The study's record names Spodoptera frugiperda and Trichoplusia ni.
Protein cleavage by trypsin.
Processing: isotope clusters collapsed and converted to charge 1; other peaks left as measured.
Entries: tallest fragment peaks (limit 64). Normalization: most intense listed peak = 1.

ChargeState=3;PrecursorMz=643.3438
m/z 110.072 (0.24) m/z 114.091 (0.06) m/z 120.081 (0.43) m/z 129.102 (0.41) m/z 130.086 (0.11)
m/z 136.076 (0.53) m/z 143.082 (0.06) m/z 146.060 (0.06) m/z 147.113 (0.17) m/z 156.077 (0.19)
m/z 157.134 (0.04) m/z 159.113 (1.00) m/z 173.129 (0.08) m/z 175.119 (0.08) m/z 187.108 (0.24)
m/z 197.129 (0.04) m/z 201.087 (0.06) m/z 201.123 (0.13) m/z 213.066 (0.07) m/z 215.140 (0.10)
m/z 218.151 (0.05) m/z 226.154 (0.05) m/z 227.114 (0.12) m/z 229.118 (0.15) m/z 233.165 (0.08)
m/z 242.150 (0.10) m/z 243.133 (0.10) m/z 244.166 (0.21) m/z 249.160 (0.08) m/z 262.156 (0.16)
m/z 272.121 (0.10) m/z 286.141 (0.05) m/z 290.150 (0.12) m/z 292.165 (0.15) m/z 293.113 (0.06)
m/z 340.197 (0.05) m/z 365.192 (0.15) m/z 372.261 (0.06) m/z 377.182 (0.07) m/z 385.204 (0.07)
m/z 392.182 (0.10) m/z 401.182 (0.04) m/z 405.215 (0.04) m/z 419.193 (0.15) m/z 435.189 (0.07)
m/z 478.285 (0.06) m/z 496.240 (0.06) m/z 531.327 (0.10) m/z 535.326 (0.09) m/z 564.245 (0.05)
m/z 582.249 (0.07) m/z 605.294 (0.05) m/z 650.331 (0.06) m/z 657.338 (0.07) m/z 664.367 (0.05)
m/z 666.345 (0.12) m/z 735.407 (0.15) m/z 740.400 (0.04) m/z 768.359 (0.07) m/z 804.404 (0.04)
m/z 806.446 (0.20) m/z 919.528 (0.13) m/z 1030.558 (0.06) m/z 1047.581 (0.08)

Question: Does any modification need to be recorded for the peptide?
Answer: Yes, the peptide is modified: oxidation to kynurenine on W3.

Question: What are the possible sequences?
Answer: SVW(kyn)VEYIQLAAEYKPK
Est. probability: 0.90

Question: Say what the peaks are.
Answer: y_1 at 147.11; y_2 at 244.17; y_3 at 372.26; y_4 at 535.33; y_5 at 664.37; y_6 at 735.41; y_7 at 806.45; y_8 at 919.53; y_9 at 1047.58; b_2 at 187.11; b_3 at 377.18; b_5 at 605.29; b_6 at 768.36; y_1-H2O at 129.10; y_1-NH3 at 130.09; y_2-H2O at 226.15; y_9-NH3 at 1030.56; a_2 at 159.11; internal AA at 143.08; internal AE at 201.09; internal VE-CO at 201.12; internal VE at 229.12; internal IQ at 242.15; internal VW(kyn)-CO at 262.16; internal VW(kyn) at 290.15; internal YK at 292.17; internal EY at 293.11; internal VEY at 392.18; internal W(kyn)VE-H2O at 401.18; internal YIQ at 405.22; internal W(kyn)VE at 419.19; internal AAEY at 435.19; immonium Y at 136.08

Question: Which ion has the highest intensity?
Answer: m/z 159.113 is a_2: the first 2 residues (SV), charge 1+, minus CO.

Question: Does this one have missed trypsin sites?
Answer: The peptide contains none.

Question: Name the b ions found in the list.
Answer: b2, b3, b5 and b6.

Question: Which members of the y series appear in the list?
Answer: y1, y2, y3, y4, y5, y6, y7, y8 and y9.